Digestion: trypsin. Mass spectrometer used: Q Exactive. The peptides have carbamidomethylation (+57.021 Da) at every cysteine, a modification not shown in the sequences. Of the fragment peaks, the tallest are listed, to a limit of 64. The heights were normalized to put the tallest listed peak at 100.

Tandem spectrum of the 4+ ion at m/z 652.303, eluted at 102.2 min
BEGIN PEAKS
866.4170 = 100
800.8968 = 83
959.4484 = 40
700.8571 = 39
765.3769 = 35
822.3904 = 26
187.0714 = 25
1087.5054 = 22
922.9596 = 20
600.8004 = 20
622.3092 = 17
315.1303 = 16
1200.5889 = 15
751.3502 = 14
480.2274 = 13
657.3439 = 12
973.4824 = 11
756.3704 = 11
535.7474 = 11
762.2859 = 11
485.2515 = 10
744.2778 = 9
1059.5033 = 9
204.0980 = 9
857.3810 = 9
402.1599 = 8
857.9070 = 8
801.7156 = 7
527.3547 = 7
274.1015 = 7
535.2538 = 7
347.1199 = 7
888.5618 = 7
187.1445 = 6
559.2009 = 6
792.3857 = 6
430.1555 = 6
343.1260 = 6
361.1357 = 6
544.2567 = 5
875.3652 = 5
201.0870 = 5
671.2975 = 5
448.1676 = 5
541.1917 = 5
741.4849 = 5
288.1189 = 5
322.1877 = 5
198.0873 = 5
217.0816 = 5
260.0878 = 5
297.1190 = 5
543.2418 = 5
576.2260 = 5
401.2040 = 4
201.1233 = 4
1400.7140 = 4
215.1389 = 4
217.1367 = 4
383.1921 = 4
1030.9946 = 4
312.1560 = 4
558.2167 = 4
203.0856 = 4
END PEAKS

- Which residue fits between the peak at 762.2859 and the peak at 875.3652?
  The distance between the peaks is 113.0793, which fits the residue mass of leucine or isoleucine (L/I), 113.0841.

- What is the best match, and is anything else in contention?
  DAQSSGDTIMAESLLQHAEHYFR
Conf.: almost certain, 99%
Other contenders: nothing close

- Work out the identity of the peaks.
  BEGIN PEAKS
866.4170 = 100 y14++
800.8968 = 83 y13++
959.4484 = 40 y7+
700.8571 = 39 y11++
765.3769 = 35 y12++
822.3904 = 26 y6+
187.0714 = 25 b2+
1087.5054 = 22 y8+
922.9596 = 20 y15++
600.8004 = 20 y9++
622.3092 = 17 y4+
315.1303 = 16 b3+
1200.5889 = 15 y9+
751.3502 = 14 y5+
480.2274 = 13 y7++
657.3439 = 12 y10++
973.4824 = 11 y16++
756.3704 = 11 y12-H2O++
535.7474 = 11 y8-NH3++
762.2859 = 11 b8+
485.2515 = 10 y3+
744.2778 = 9 b8-H2O+
1059.5033 = 9 y18++
204.0980 = 9 none
857.3810 = 9 none
402.1599 = 8 b4+
857.9070 = 8 y14-NH3++
801.7156 = 7 none
527.3547 = 7 none
274.1015 = 7 internal-GDT
535.2538 = 7 y8-H2O++
347.1199 = 7 internal-SSGD
888.5618 = 7 none
187.1445 = 6 internal-TI-CO
559.2009 = 6 none
792.3857 = 6 y13-NH3++
430.1555 = 6 none
343.1260 = 6 none
361.1357 = 6 internal-SGDT
544.2567 = 5 y8++
875.3652 = 5 b9+
201.0870 = 5 internal-AE
671.2975 = 5 none
448.1676 = 5 none
541.1917 = 5 none
741.4849 = 5 none
288.1189 = 5 internal-AES
322.1877 = 5 y2+
198.0873 = 5 none
217.0816 = 5 internal-DT
260.0878 = 5 internal-SGD
297.1190 = 5 b3-H2O+
543.2418 = 5 none
576.2260 = 5 none
401.2040 = 4 internal-AESL
201.1233 = 4 internal-SL
1400.7140 = 4 y11+
215.1389 = 4 internal-TI
217.1367 = 4 none
383.1921 = 4 none
1030.9946 = 4 y17++
312.1560 = 4 none
558.2167 = 4 none
203.0856 = 4 internal-MA
END PEAKS

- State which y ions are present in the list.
  y2, y3, y4, y5, y6, y7, y8, y9, y10, y11, y12, y13, y14, y15, y16, y17 and y18.

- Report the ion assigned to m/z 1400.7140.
  The ion y11+ accounts for m/z 1400.7140: the last 11 residues (SLLQHAEHYFR), charge 1+.

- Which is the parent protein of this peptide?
  DUF4167 domain-containing protein (F7D13_13805, A0ABX6ELI3, Methylocystis rosea), residues 44 to 66; number of other genes with the same peptide: 1.